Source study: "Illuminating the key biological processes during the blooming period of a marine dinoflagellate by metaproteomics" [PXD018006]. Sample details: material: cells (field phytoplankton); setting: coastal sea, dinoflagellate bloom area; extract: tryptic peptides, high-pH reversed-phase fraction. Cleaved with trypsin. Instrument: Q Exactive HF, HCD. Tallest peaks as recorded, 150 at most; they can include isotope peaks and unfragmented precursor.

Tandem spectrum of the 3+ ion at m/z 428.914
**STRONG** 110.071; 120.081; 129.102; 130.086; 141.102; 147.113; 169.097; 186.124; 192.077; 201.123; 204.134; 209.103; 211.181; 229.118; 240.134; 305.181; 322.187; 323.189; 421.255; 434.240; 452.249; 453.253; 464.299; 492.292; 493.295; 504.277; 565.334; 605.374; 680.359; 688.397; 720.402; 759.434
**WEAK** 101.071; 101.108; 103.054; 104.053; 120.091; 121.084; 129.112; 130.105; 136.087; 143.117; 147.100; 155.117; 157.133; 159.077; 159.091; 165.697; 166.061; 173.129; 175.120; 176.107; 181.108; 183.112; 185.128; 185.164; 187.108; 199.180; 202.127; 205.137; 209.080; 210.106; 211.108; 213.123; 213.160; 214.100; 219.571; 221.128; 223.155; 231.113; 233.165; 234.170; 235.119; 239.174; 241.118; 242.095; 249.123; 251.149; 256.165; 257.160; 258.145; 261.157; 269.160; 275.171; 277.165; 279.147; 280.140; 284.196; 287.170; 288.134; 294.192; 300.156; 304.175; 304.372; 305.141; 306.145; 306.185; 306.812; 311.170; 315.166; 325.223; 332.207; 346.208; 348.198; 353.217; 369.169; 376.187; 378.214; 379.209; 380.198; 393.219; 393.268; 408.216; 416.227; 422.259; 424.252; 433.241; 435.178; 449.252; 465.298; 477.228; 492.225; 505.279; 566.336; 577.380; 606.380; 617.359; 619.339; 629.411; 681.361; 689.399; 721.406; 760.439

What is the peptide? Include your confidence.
{"AHIVALDIFTGK": 0.99}

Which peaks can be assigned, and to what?
immonium K at 101.108; immonium H at 110.071; immonium F at 120.081; immonium F 13C at 121.084; y1-H2O at 129.102; y1-NH3 at 130.086; y1-H2O 13C at 130.105; y1 at 147.113; AL-CO internal at 157.133; TG internal at 159.077; a2 at 181.108; AL internal at 185.128; IV-CO internal at 185.164; y2-H2O at 186.124; y2-NH3 at 187.108; LD-CO internal at 201.123; LD-CO internal 13C at 202.127; y2 at 204.134; y2 13C at 205.137; b2 at 209.103; b2 13C at 210.106; b2 13C2 at 211.108; IV internal at 213.160; FT-CO internal at 221.128; HI-CO internal at 223.155; LD internal at 229.118; FT-H2O internal at 231.113; IF-CO internal at 233.165; IF-CO internal 13C at 234.170; FT internal at 249.123; HI internal at 251.149; IF internal at 261.157; IVA internal at 284.196; y3-H2O at 287.170; FTG-H2O internal at 288.134; a3 at 294.192; ALD internal at 300.156; b3-H2O at 304.175; y3 at 305.181; FTG internal at 306.145; y3 13C at 306.185; b3 at 322.187; b3 13C at 323.189; DIF internal at 376.187; b4 at 421.255; b4 13C at 422.259; y4-H2O at 434.240; y4 at 452.249; y4 13C at 453.253; a5 at 464.299; b5 at 492.292; b5 13C at 493.295; y5 at 565.334; y5 13C at 566.336; a6 at 577.380; b6 at 605.374; b6 13C at 606.380; y6 at 680.359; y6 13C at 681.361; b7 at 720.402; b7 13C at 721.406

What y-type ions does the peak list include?
y1, y2, y3, y4, y5 and y6.

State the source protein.
Translation initiation factor 5A C-terminal domain-containing protein (PCOR1329_LOCUS1381, A0ABN9PDB6, Prorocentrum cordatum), residues 58 to 69 (other genes whose proteins hold it: 3).